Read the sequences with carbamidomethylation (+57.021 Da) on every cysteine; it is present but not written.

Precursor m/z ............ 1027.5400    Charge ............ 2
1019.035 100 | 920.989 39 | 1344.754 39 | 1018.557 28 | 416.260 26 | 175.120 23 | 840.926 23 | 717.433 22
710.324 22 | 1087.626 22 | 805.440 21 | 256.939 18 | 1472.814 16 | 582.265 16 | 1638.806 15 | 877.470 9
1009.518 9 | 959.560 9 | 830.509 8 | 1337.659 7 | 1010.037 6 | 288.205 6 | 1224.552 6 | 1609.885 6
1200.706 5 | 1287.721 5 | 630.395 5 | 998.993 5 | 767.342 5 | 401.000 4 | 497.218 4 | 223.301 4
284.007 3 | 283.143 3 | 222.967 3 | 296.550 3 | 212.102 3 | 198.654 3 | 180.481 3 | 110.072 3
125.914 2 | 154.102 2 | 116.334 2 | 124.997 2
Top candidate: NVSGSHQGSIQELSTIQIR, probability 0.99
Modified residues: none
Elemental formula: C85H144N28O31
Precursor mass error: +5.0 ppm
Share of listed intensity explained: 77%
Bond coverage: 15 of 18
Source protein: A-type voltage-gated potassium channel KCND2 (KCND2, Q9NZV8)
Location: 544-562
Protein's organism: Homo sapiens
Order not fixed by the main ion series: N1-V2, G4-S5, T15-I16
Peak assignments: 175.120 (y1) | 288.205 (y2) | 416.260 (y3) | 630.395 (y5) | 717.433 (y6) | 830.509 (y7) | 959.560 (y8) | 1087.626 (y9) | 1200.706 (y10) | 1287.721 (y11) | 1344.754 (y12) | 1472.814 (y13) | 1609.885 (y14) | 805.440 (y14²⁺) | 877.470 (y16²⁺) | 920.989 (y17²⁺) | 582.265 (b6) | 710.324 (b7) | 767.342 (b8) | 1224.552 (b12) | 1337.659 (b13) | 1638.806 (b16) | 283.143 (b3-H2O) | 1019.035 (p-NH3²⁺) | 110.072 (imm H)

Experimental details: The sample is from Homo sapiens. The fragmentation method was HCD.